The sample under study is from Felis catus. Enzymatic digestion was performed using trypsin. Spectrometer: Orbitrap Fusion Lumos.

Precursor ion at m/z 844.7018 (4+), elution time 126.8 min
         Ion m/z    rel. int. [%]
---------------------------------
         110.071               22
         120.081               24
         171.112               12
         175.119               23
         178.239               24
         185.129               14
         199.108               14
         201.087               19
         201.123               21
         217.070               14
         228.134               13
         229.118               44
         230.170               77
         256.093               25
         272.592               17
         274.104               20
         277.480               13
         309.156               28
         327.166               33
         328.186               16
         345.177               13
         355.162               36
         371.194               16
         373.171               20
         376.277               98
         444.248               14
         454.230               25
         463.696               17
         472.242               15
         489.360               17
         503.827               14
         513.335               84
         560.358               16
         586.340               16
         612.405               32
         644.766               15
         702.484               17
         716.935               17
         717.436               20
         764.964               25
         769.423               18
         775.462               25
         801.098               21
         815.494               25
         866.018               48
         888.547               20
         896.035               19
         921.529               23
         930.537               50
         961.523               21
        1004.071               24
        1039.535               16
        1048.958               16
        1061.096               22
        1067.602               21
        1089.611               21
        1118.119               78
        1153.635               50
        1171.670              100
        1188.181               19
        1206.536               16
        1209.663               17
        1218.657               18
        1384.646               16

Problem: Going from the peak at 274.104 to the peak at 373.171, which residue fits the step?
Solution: The peaks are 99.067 apart, matching valine (V) with residue mass 99.068.

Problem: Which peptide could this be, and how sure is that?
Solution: EGSVVVDLAAEAGGNFETTK(+229.16)PGELYVHK(+229.16), 99%

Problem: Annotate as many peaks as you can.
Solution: 376.277 = y_1 | 513.335 = y_2 | 612.405 = y_3 | 775.462 = y_4 | 888.547 = y_5 | 1171.670 = y_8 | 586.340 = y_8(2+) | 764.964 = y_9(2+) | 815.494 = y_10(2+) | 866.018 = y_11(2+) | 930.537 = y_12(2+) | 1004.071 = y_13(2+) | 1061.096 = y_14(2+) | 1089.611 = y_15(2+) | 1118.119 = y_16(2+) | 1153.635 = y_17(2+) | 769.423 = y_17(3+) | 274.104 = b_3 | 373.171 = b_4 | 472.242 = b_5 | 921.529 = y_12-18(2+) | 256.093 = b_3-18 | 355.162 = b_4-18 | 454.230 = b_5-18 | 345.177 = a_4 | 444.248 = a_5 | 185.129 = internal-LA | 201.087 = internal-AE | 201.123 = internal-DL-28 | 229.118 = internal-DL | 328.186 = internal-VDL | 371.194 = internal-DLAA | 560.358 = internal-TTK(+229.16) | 110.071 = imm(H) | 120.081 = imm(F) | 230.170 = cleaved tag

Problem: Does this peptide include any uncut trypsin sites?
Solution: No.